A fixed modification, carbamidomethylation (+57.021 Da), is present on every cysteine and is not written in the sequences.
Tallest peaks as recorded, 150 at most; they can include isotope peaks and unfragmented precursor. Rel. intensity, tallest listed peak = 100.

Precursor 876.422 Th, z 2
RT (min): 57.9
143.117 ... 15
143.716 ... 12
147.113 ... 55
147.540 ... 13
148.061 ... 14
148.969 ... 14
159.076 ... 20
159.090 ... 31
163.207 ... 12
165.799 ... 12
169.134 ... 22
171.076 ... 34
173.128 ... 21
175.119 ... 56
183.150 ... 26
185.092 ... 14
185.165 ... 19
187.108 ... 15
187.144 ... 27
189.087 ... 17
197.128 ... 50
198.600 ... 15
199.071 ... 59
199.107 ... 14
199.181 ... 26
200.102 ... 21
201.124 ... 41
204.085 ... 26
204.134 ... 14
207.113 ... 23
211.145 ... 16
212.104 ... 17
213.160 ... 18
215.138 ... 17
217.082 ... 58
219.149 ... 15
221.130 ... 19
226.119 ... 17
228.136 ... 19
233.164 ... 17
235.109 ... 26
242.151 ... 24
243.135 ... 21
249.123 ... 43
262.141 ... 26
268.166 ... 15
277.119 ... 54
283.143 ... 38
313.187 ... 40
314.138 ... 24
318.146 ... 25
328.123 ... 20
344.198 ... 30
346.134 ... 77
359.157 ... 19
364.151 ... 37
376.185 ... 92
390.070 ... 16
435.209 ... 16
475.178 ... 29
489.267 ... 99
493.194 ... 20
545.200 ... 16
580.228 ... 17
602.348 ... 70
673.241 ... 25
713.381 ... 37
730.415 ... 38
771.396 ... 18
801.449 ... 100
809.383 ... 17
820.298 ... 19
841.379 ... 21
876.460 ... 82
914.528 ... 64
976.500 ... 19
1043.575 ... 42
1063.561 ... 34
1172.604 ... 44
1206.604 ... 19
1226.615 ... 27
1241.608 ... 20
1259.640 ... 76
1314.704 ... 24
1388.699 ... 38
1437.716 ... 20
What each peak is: 147.113 (y1), 189.087 (a2), 199.071 (b2-H2O), 200.102 (internal-AQ), 207.113 (internal-SF-CO), 215.138 (internal-EI-CO), 217.082 (b2), 228.136 (internal-LN), 235.109 (internal-SF), 242.151 (internal-QI), 243.135 (internal-EI), 249.123 (internal-FE-CO), 262.141 (y2), 277.119 (internal-FE), 313.187 (internal-IAQ), 346.134 (b3-H2O), 359.157 (y3-NH3), 364.151 (b3), 376.185 (y3), 475.178 (b4-H2O), 489.267 (y4), 493.194 (b4), 580.228 (b5), 602.348 (y5), 713.381 (y6-NH3), 730.415 (y6), 801.449 (y7), 820.298 (b7-H2O), 914.528 (y8), 1043.575 (y9), 1172.604 (y10), 1259.640 (y11), 1388.699 (y12)
Assignment: ESFESEEIAQILNDK (0.99)
Modified residues: none | Molecular formula: C75H118N18O30 | Backbone bonds with an ion: 13 of 14 | Precursor neutral mass: 1750.829 Da | Order taken from the database: E1-S2

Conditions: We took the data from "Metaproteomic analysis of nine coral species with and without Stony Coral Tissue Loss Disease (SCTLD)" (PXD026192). Recorded for this sample: organism: Meandrina meandrites; material: coral nubbin (tissue with skeleton). The digesting enzyme was trypsin. Note that the instrument was Orbitrap Fusion Lumos.